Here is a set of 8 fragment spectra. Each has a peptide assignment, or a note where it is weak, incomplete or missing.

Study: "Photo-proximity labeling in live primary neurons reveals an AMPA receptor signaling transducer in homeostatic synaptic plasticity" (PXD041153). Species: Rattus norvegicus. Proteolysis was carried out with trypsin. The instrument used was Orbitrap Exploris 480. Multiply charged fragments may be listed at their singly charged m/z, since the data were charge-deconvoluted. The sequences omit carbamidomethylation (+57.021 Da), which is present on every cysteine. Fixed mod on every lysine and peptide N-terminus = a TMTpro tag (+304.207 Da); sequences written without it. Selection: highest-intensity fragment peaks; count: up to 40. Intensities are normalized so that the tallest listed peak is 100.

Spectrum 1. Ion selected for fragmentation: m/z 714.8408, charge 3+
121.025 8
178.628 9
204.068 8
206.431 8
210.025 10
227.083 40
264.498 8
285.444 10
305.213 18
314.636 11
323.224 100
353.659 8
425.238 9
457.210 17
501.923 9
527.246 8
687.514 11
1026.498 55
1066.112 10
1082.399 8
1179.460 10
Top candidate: not identified
Precursor neutral mass: 2141.501 Da

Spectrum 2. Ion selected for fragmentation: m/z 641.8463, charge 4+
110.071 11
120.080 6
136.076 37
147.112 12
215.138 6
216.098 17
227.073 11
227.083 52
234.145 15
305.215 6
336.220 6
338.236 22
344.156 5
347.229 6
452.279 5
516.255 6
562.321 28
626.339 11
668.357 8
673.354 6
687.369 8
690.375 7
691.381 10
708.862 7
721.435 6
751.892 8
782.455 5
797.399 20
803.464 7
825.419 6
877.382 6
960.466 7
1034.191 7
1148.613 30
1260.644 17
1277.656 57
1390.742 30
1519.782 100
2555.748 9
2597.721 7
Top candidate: not identified
Precursor neutral mass: 2563.356 Da

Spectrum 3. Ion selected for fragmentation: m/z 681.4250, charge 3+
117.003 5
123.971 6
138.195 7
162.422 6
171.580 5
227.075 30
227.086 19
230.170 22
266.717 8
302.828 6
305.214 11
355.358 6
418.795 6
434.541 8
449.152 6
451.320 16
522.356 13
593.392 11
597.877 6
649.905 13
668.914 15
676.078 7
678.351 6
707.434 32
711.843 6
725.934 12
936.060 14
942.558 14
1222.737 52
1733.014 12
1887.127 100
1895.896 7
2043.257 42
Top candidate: KVQSGNINAAK [probable, 90%]
Formula: C71[13C]21H159N19[15N]6O25
Error: +3.2 ppm
Explained intensity: 27%
Backbone bonds with an ion: 6 of 10
Precursor neutral mass: 2041.253 Da
Order not fixed by the main ion series: K1-V2, Q3-N6
Fragment assignments: 305.21 [whole tag]; 418.80 [b(2)^2+]; 451.32 [y(1)]; 522.36 [y(2)]; 593.39 [y(3)]; 707.43 [y(4)]; 1222.74 [b(6)]

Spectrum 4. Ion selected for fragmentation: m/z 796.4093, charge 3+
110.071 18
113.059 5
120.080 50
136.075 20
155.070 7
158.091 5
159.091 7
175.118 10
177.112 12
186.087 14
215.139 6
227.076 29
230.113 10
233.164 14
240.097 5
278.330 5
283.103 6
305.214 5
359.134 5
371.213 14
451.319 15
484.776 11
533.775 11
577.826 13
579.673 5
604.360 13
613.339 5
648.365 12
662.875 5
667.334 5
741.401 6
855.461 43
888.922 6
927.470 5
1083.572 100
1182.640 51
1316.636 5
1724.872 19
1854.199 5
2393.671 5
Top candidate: unassigned
Precursor neutral mass: 2386.206 Da

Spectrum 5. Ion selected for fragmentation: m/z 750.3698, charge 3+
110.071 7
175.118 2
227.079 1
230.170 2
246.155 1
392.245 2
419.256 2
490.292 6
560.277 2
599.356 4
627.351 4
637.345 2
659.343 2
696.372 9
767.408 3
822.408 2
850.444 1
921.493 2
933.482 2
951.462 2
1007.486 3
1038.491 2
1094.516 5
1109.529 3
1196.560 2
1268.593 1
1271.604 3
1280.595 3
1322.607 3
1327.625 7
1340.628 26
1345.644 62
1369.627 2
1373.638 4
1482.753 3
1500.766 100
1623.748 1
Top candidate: no confident match
Precursor neutral mass: 2248.088 Da

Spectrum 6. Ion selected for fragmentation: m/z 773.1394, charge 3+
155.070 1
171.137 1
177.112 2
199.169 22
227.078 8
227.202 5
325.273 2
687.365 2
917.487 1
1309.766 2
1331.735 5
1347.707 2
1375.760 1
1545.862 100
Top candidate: no reliable match
Precursor neutral mass: 2316.396 Da

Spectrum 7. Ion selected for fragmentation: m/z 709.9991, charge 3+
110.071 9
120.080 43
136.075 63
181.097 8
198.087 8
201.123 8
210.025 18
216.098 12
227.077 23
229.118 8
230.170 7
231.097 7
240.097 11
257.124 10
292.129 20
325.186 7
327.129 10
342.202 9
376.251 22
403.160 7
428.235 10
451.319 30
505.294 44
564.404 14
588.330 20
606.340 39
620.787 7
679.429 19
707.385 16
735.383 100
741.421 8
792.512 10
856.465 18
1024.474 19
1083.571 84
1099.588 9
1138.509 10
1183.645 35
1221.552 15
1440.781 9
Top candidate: unassigned
Precursor neutral mass: 2126.975 Da

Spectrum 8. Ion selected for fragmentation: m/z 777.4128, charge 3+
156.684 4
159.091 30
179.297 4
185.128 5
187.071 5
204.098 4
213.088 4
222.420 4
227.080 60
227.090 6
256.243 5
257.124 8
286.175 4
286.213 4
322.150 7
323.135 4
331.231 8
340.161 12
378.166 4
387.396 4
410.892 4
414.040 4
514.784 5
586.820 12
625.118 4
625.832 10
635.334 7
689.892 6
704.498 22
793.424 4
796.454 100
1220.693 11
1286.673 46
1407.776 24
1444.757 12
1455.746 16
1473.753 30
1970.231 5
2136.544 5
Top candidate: no confident match
Precursor neutral mass: 2329.217 Da